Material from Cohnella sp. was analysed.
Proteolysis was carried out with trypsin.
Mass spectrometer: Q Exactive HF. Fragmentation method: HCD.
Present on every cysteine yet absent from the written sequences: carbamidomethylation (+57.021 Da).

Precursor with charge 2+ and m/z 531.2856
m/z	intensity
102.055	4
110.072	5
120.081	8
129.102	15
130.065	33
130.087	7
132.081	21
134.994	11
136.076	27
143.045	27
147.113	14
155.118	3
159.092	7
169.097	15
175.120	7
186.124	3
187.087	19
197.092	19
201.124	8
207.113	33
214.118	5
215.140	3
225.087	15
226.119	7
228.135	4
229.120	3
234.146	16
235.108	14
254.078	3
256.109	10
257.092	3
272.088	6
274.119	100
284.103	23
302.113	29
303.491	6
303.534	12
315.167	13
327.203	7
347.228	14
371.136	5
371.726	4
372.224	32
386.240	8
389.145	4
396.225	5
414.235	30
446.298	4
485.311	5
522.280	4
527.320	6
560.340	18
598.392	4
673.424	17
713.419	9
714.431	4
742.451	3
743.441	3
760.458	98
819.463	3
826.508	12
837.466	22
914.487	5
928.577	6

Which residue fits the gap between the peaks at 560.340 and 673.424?
Gap 113.084: leucine or isoleucine (L/I), residue mass 113.084.

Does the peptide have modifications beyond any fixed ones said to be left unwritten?
No, nothing to report.

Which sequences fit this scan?
1. DWSINVISK, 0.99

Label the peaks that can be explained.
274.119: a2
760.458: y7
414.235: int. SINV
302.113: b2
284.103: b2-H2O
560.340: y5
673.424: y6
234.146: y2
129.102: y1-H2O
347.228: y3
147.113: y1
315.167: int. SIN
201.124: int. SI
327.203: int. INV
130.087: y1-NH3
159.092: imm. W
214.118: int. NV
371.136: b3-H2O
371.726: y7-H2O(2+)
446.298: y4
389.145: b3
228.135: int. IN
522.280: precursor-H2O(2+)
742.451: y7-H2O
215.140: y4-NH3(2+)
186.124: int. NV-CO
Further peaks fit a co-eluting peptide: AYLDLLPQK/2 at m/z 530.81, with b2 235.108, y3 372.224, y4 485.311, y5 598.392, y6 713.419, y7 826.508